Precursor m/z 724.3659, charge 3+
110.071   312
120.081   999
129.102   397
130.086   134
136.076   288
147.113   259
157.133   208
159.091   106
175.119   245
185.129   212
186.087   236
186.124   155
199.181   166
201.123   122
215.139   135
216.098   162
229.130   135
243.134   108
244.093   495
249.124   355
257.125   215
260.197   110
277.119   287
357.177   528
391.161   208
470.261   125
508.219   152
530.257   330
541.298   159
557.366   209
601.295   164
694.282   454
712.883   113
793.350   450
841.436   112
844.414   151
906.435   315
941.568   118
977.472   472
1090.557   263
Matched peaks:
147.113,y1 +K
260.197,y2 +I
557.366,y5 +PSL
941.568,y9
712.883,y14 2+
841.436,y16 2+ +EQ
277.119,b2 +FE
391.161,b3 +N
129.102,y1-H2O
130.086,y1-NH3
249.124,a2
257.125,int QGA
357.177,int VEQ
110.071,imm. H
120.081,imm. F
Sequences that fit:
* FENVEQGAM[Oxidation]AHGIDVPSLIK [0.90]
PTMs: oxidation on M9 | Formula: C95H151N25O31S | Neutral mass: 2170.076 Da

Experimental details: Cleaved with trypsin. MS/MS on Orbitrap Exploris 480, fragmentation by HCD.